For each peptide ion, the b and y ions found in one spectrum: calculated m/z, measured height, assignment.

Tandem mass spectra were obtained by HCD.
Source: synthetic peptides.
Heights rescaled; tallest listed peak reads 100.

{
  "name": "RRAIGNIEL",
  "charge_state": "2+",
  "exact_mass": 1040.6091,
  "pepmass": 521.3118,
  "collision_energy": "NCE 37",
  "mz_values": [132.102, 249.169, 261.145, 277.680, 313.210, 334.701, 374.229, 384.247, 391.243, 443.261, 455.764, 497.331, 554.352, 668.395, 781.479, 885.515, 910.522],
  "intensity_values": [25, 4, 8, 7, 6, 100, 3, 2, 27, 1, 90, 3, 6, 29, 4, 2, 4],
  "annotation": ["y1", "b4^2", "y2", "b5^2", "b2", "b6^2", "y3", "b3", "b7^2", "y8^2", "b8^2", "b4", "b5", "b6", "b7", "y8", "b8"]
}

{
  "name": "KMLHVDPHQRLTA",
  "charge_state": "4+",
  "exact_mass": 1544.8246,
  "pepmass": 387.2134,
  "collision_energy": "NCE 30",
  "mz_values": [191.103, 255.646, 260.143, 320.169, 346.189, 362.694, 363.206, 373.227, 391.876, 411.733, 429.570, 460.288, 469.246, 473.250, 510.286, 518.780, 587.310, 588.346, 643.852, 709.372, 724.381, 725.405, 822.458, 937.485],
  "intensity_values": [3, 3, 5, 1, 2, 26, 50, 1, 1, 100, 1, 5, 2, 2, 7, 2, 3, 35, 1, 1, 2, 13, 2, 1],
  "annotation": ["y2", "b4^2", "b2", "b8^3", "y9^3", "b6^2", "y6^2", "b3", "y10^3", "y7^2", "y11^3", "y4", "y8^2", "y12^3", "b4", "y9^2", "y10^2", "y5", "y11^2", "y12^2", "b6", "y6", "y7", "y8"]
}

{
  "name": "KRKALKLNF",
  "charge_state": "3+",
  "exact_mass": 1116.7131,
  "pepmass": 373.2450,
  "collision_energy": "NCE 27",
  "mz_values": [166.086, 207.153, 242.671, 280.129, 285.203, 299.213, 363.261, 413.298, 417.266, 419.803, 476.824, 495.316, 521.308, 597.419, 634.392, 705.429, 725.514],
  "intensity_values": [100, 4, 4, 7, 7, 7, 19, 5, 3, 53, 68, 9, 12, 14, 8, 2, 6],
  "annotation": ["y1", "b3^2", "b4^2", "y2", "b2", "b5^2", "b6^2", "b3", "y7^2", "b7^2", "b8^2", "y8^2", "y4", "b5", "y5", "y6", "b6"]
}

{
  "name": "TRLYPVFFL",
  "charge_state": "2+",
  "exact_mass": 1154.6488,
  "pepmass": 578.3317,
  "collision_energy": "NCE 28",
  "mz_values": [132.102, 279.170, 316.182, 365.716, 426.239, 439.250, 512.784, 534.303, 622.360, 730.425, 877.493, 1024.562],
  "intensity_values": [12, 39, 6, 3, 5, 8, 3, 10, 3, 49, 100, 18],
  "annotation": ["y1", "y2", "b5^2", "b6^2", "y3", "b7^2", "b8^2", "b4", "y5", "b6", "b7", "b8"]
}